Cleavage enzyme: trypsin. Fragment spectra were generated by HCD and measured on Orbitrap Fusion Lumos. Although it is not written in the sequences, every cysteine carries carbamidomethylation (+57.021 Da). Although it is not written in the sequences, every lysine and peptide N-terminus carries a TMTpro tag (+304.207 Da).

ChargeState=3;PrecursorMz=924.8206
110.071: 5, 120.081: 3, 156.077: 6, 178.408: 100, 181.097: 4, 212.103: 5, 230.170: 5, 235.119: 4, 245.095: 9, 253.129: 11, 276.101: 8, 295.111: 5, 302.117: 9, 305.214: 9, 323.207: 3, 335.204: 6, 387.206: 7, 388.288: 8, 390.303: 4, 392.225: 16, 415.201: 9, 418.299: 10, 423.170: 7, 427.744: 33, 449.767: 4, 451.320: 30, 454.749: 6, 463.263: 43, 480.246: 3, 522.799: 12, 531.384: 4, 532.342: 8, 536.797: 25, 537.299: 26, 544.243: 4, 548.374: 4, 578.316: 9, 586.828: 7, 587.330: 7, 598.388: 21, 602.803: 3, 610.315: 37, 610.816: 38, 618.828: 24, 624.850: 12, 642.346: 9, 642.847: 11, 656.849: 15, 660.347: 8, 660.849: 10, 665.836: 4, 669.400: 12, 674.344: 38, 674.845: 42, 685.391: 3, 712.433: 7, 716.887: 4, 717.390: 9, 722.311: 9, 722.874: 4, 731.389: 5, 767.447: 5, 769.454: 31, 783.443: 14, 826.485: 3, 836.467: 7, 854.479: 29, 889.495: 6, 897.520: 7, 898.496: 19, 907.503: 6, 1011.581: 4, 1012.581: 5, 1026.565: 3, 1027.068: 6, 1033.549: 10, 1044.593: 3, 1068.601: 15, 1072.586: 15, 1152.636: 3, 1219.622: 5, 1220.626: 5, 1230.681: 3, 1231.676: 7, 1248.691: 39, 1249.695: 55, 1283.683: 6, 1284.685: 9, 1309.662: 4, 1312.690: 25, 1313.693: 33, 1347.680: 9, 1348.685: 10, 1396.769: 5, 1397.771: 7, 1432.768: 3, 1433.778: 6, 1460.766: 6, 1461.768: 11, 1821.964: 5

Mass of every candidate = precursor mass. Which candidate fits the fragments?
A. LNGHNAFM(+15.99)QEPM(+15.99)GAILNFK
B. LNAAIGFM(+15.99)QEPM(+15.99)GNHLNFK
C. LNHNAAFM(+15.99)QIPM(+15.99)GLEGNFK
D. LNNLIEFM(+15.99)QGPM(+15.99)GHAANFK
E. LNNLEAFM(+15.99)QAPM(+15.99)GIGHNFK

Answer: C
Number of matched b and y ions: 5 for A, 5 for B, 25 for C, 5 for D and 6 for E.

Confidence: very high
Ion assignments:
1249.695  y9-CH4SO M+1
463.263  b6^2
674.845  b9^2 M+1
1248.691  y9-CH4SO
674.344  b9^2
610.816  b8^2 M+1
610.315  b8^2
427.744  b5^2
1313.693  y9 M+1
769.454  y4
451.320  y1
854.479  b5
537.299  b7^2 M+1
1312.690  y9
536.797  b7^2
598.388  y2
898.496  y5
392.225  b4^2
1072.586  b7
1068.601  y7
656.849  y9^2
783.443  b4
669.400  b3
624.850  y9-CH4SO^2
418.299  b1
1348.685  b9 M+1
305.214  intact tag
1284.685  b9-CH4SO M+1
415.201  internal IPM(+15.99)G
245.095  internal PM(+15.99)
1347.680  b9
302.117  internal PM(+15.99)G
276.101  internal M(+15.99)Q
532.342  b2
1397.771  b10-CH4SO M+1
712.433  y3
836.467  b5-H2O
423.170  internal FM(+15.99)Q
335.204  b3^2
1460.766  b10
1283.683  b9-CH4SO
1433.778  a10 M+1
907.503  b6-H2O
454.749  b6-NH3^2
295.111  internal FM(+15.99)
1220.626  b8 M+1
1219.622  b8
110.071  imm(H)
1396.769  b10-CH4SO
390.303  a1
544.243  internal PM(+15.99)GLE
665.836  b9-NH3^2
1011.581  y6
1432.768  a10
1044.593  a7
120.081  imm(F)
826.485  a5